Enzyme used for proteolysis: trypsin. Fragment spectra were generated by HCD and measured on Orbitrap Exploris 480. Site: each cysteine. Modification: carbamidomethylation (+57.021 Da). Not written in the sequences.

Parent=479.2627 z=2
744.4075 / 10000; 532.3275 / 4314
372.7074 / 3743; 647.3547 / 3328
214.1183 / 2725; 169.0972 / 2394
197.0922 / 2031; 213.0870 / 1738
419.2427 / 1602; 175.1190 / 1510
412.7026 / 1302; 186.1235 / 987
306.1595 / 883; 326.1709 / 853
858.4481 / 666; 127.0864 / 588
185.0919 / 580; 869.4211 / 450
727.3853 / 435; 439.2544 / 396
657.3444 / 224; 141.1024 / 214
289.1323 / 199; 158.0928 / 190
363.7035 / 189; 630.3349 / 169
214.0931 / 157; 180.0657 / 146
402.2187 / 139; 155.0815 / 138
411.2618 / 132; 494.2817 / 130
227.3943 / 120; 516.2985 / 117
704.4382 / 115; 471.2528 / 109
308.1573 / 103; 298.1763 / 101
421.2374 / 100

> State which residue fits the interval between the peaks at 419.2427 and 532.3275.
Measured gap 113.0848 versus residue mass 113.0841: a match to leucine or isoleucine (L/I).

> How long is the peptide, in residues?
Number of residues: 8.

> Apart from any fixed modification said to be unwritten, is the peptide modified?
Nope.

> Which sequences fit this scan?
VNPDILMR
Match confidence: almost certain, 99%

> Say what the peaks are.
{"158.0928": "y1-NH3", "175.1190": "y1", "185.0919": "internal PD-CO", "186.1235": "a2", "197.0922": "b2-NH3", "213.0870": "internal PD", "214.1183": "b2", "289.1323": "y2-NH3", "306.1595": "y2", "326.1709": "internal PDI", "363.7035": "y6-H2O++", "372.7074": "y6++", "402.2187": "y3-NH3", "419.2427": "y3", "439.2544": "internal PDIL", "532.3275": "y4", "647.3547": "y5", "727.3853": "y6-NH3", "744.4075": "y6", "858.4481": "y7"}

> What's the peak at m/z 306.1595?
m/z 306.1595 is labelled y2, which refers to the last 2 residues (MR), charge 1+.